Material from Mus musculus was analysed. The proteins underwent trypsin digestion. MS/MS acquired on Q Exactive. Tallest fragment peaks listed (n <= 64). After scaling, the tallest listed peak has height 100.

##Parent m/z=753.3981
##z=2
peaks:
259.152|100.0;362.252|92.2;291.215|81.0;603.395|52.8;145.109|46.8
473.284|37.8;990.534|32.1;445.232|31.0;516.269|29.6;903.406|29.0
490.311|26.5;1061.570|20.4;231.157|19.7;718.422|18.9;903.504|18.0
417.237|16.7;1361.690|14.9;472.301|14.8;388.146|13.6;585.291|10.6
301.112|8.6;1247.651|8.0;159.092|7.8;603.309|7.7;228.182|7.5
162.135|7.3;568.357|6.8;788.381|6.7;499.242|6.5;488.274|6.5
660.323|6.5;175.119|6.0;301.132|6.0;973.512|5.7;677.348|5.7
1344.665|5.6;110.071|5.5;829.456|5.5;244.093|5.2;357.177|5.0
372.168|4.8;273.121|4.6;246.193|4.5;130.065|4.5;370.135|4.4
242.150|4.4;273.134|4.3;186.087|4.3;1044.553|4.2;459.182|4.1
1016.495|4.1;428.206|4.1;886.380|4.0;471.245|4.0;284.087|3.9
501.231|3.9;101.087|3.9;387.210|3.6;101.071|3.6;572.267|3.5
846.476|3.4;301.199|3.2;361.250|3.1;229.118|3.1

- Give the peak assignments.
  291.215 y1 | 362.252 y2 | 490.311 y3 | 603.395 y4 | 718.422 y5 | 846.476 y6 | 903.504 y7 | 990.534 y8 | 1061.570 y9 | 1247.651 y10 | 259.152 b1 | 445.232 b2 | 516.269 b3 | 660.323 b5 | 788.381 b6 | 903.406 b7 | 1016.495 b8 | 472.301 y3-H2O | 473.284 y3-NH3 | 829.456 y6-NH3 | 973.512 y8-NH3 | 1044.553 y9-NH3 | 428.206 b2-NH3 | 499.242 b3-NH3 | 585.291 b4-H2O | 886.380 b7-NH3 | 231.157 a1 | 417.237 a2 | 488.274 a3 | 186.087 internal-GQ | 229.118 internal-DL | 242.150 internal-LQ | 244.093 internal-QD | 273.121 internal-SGQ | 301.112 internal-GQD | 357.177 internal-QDL | 388.146 internal-SGQD | 101.071 Q immonium | 159.092 W immonium | 145.109 tag ion

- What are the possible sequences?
  #1 [+144.1021]-NWASGQDLQAK[+144.1021] [secure, 99%]

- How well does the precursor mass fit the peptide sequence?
  The m/z should be 753.4012 in theory, so the error is -4.1 ppm.